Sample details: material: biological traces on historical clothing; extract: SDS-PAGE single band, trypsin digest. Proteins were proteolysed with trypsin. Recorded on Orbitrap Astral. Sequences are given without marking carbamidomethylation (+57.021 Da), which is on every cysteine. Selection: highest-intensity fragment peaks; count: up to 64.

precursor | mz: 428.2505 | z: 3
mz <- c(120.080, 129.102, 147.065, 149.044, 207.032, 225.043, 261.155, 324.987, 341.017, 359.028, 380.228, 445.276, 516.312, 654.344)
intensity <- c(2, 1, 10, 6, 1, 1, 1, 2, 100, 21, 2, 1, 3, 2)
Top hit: KGEPELLAAINK (0.90)
Modified residues: none
Formula: C57H99N15O18
Monoisotopic mass: 1281.7293 Da
Explained intensity: 6%
Cleavages seen: 4 of 11
Observed mass: 1281.730 Da
Order taken from the database: K1-L6, A9-I10, N11-K12
Labelled peaks: y1-H2O+ = 129.102, y2+ = 261.155, y4+ = 445.276, y5+ = 516.312, b6+ = 654.344